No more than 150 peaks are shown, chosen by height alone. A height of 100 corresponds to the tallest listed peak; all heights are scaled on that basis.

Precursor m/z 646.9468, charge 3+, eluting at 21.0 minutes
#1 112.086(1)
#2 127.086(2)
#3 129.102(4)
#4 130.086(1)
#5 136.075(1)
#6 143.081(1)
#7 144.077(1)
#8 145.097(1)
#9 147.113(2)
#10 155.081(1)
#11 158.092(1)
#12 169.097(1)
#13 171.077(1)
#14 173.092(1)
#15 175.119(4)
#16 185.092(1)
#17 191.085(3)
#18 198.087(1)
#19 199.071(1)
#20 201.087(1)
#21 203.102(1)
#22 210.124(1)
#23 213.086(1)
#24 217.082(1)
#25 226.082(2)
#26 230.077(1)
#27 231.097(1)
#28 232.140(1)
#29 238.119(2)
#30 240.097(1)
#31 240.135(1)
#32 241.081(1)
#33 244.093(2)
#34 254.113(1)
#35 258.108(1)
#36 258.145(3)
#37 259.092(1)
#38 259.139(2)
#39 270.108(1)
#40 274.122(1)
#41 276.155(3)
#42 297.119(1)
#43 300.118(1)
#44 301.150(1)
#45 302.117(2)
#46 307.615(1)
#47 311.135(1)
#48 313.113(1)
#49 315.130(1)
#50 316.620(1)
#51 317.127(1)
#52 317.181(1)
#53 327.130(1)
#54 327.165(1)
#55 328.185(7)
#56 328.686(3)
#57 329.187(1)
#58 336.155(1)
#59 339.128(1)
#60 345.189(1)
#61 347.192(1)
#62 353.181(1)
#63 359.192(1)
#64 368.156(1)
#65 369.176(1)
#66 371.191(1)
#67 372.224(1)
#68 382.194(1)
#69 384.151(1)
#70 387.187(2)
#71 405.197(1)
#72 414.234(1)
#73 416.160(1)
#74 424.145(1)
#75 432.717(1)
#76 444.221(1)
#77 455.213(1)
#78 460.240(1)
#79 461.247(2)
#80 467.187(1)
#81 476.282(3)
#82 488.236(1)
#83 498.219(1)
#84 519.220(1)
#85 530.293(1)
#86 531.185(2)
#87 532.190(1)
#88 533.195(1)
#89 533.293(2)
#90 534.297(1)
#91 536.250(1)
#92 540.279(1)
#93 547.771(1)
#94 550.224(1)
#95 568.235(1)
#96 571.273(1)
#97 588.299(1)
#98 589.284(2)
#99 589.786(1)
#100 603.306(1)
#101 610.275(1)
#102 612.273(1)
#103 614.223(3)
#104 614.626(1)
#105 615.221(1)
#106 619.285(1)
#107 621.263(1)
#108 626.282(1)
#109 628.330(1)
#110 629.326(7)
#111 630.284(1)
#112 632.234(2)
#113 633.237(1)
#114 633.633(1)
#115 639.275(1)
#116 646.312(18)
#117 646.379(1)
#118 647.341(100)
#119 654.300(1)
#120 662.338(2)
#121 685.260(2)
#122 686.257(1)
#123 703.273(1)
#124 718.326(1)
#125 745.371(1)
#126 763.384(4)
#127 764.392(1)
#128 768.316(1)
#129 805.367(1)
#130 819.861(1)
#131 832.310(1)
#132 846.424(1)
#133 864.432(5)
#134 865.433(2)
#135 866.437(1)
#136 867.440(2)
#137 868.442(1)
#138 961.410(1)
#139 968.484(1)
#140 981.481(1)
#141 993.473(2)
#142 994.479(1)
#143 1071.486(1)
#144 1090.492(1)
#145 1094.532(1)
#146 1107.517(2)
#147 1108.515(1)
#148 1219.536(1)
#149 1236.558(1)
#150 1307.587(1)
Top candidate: [Acetyl]-MQNDTAENETTEKEEK (99%)
PTMs: acetylation on the N-terminus | Chemical formula: C76H123N21O36S | Calculated mass: 1937.8160 Da | Precursor error: +1.3 ppm | Cleavages seen: 14 of 15 | Organism: Homo sapiens | Neutral mass: 1937.819 Da | Residues whose order the peaks leave open: M1-Q2
What each peak is: 147.113 -> y1 +K, 276.155 -> y2 +E, 405.197 -> y3 +E, 203.102 -> y3++, 533.293 -> y4 +K, 662.338 -> y5 +E, 763.384 -> y6 +T, 382.194 -> y6++, 864.432 -> y7 +T, 432.717 -> y7++, 993.473 -> y8 +E, 1107.517 -> y9 +N, 1236.558 -> y10 +E, 1307.587 -> y11 +A, 654.300 -> y11++, 302.117 -> b2 +[Acetyl]-MQ, 416.160 -> b3 +N, 531.185 -> b4 +D, 632.234 -> b5 +T, 703.273 -> b6 +A, 832.310 -> b7 +E, 129.102 -> y1-H2O, 130.086 -> y1-NH3, 258.145 -> y2-H2O, 387.187 -> y3-H2O, 745.371 -> y6-H2O, 846.424 -> y7-H2O, 488.236 -> y8-H2O++, 1090.492 -> y9-NH3, 1219.536 -> y10-NH3, 610.275 -> y10-NH3++, 614.223 -> b5-H2O, 685.260 -> b6-H2O, 274.122 -> a2, 297.119 -> AEN-H2O internal, 315.130 -> AEN internal, 359.192 -> TEK internal, 460.240 -> TTEK internal, 532.190 -> b4 isotope, 534.297 -> y4 isotope, 615.221 -> b5-H2O isotope, 633.237 -> b5 isotope, 686.257 -> b6-H2O isotope, 764.392 -> y6 isotope, 865.433 -> y7 isotope, 866.437 -> y7 2nd isotope, 994.479 -> y8 isotope, 1108.515 -> y9 isotope

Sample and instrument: The sample derives from Homo sapiens. The sample was digested using trypsin. Note that fragmentation was by HCD.